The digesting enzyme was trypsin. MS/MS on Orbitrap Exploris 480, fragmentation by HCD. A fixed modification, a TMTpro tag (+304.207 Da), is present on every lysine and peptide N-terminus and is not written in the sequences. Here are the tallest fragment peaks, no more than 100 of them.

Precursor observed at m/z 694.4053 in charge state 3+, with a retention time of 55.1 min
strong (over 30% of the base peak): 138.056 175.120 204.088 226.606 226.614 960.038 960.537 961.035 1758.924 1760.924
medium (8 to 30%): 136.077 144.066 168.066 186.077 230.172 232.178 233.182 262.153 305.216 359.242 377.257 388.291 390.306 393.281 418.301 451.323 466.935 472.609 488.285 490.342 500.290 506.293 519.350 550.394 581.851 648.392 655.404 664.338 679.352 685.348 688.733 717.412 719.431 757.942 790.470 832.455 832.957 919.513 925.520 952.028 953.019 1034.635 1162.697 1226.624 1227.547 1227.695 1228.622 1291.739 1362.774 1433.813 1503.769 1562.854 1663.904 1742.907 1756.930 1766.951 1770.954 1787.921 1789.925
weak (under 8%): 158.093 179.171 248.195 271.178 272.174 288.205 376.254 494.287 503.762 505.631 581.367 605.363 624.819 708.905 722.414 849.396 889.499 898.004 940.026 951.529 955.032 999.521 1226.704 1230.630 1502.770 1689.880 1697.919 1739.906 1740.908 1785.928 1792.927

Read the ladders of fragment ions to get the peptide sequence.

Given a precursor m/z of 694.4053 and a charge of 3+, the neutral mass equals 2080.194 Da.

y series, read from the C-terminus, starting from water plus a proton (19.018):
y1 175.120: +156.102 = R
y2 288.205: +113.085 = L/I
y3 359.242: +71.037 = A
y4 488.285: +129.043 = E
y6 1034.635: +546.350 = a gap that could be K(+304.21) + N
y7 1162.697: +128.062 = Q
y8 1291.739: +129.042 = E
y9 1362.774: +71.035 = A
y10 1433.813: +71.039 = A
y11 1562.854: +129.041 = E
y12 1663.904: +101.050 = T
MH+ exceeds the last y ion by 417.30, corresponding to L/I with the terminal +304.21

b series from the N-terminal end, starting value H+ (1.007):
b1 418.301: +417.294 = L/I with the terminal +304.21
b2 519.350: +101.049 = T
b3 648.392: +129.042 = E
b4 719.431: +71.039 = A
b5 790.470: +71.039 = A
b6 919.513: +129.043 = E

The steps fix LTEAAEQ[546.350 Da]EALR, where a mass stands for residues that they leave open. Leu and Ile weigh the same, so both are written L.

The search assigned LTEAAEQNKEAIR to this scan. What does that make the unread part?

NK[+304.2071] weighs 546.345, for the gap of 546.350.
Calculated mass 2080.177 Da; observed 2080.194 Da.

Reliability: confident
Marked peaks: [(175.120, "y1"), (288.205, "y2"), (359.242, "y3"), (488.285, "y4"), (1034.635, "y6"), (1162.697, "y7"), (581.851, "y7++"), (1291.739, "y8"), (1362.774, "y9"), (1433.813, "y10"), (717.412, "y10++"), (1562.854, "y11"), (1663.904, "y12"), (832.455, "y12++"), (418.301, "b1"), (519.350, "b2"), (648.392, "b3"), (719.431, "b4"), (790.470, "b5"), (919.513, "b6"), (158.093, "y1-NH3"), (271.178, "y2-NH3"), (390.306, "a1"), (688.733, "parent-NH3+++"), (305.216, "cleaved tag"), (832.957, "y12++ 13C")]